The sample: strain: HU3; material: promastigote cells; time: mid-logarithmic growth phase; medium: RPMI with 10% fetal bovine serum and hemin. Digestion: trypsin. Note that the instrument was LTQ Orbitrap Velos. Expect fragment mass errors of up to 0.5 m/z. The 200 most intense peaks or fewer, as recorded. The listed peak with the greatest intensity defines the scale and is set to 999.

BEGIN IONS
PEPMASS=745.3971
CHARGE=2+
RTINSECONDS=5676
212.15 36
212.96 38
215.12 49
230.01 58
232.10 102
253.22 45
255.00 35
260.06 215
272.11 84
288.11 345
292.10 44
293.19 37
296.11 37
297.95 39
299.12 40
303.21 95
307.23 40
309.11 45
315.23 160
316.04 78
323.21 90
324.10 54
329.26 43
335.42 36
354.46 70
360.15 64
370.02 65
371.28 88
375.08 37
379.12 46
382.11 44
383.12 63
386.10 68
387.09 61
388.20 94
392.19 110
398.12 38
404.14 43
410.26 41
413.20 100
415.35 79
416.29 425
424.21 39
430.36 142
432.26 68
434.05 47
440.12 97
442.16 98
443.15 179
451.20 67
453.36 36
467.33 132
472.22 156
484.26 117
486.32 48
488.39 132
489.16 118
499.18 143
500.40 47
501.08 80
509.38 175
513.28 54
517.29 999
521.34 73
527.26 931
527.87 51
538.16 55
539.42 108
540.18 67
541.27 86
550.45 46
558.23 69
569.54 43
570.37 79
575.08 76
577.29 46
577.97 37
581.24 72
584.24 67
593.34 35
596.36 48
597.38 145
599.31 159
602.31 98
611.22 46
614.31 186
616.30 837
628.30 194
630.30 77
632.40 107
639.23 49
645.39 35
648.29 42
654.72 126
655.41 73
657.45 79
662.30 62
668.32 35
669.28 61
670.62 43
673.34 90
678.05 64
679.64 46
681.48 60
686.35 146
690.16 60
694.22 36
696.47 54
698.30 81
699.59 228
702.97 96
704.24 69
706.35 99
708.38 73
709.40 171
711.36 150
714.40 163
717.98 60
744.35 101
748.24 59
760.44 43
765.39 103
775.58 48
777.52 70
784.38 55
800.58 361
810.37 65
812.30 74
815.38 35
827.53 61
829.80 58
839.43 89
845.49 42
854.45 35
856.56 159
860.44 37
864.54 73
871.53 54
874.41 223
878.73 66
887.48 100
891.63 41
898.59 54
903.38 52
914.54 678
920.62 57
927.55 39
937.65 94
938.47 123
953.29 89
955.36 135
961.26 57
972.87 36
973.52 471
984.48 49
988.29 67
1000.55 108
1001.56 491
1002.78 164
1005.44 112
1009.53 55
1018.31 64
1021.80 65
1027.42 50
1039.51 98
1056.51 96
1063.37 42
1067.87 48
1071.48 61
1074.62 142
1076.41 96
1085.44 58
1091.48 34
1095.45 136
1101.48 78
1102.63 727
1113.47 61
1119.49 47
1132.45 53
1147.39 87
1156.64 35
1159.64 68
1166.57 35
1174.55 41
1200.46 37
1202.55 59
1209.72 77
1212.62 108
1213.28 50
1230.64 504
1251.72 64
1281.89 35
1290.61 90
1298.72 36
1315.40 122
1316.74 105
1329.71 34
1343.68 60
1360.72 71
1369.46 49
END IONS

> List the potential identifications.
C(cam)VQTSNAIVTGALR
Confidence: high, 99%

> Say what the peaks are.
288.11 [y2] | 416.29 [y4] | 517.29 [y5] | 616.30 [y6] | 800.58 [y8] | 914.54 [y9] | 1001.56 [y10] | 1102.63 [y11] | 1230.64 [y12] | 1329.71 [y13] | 260.06 [b2] | 388.20 [b3] | 489.16 [b4] | 874.41 [b8] | 973.52 [b9] | 1074.62 [b10] | 1202.55 [b12] | 599.31 [y6-NH3] | 1212.62 [y12-H2O] | 472.22 [b4-NH3] | 558.23 [b5-H2O] | 673.34 [b6-NH3] | 1056.51 [b10-H2O] | 232.10 [a2] | 360.15 [a3] | 662.30 [a6]

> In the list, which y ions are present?
y2, y4, y5, y6, y8, y9, y10, y11, y12 and y13.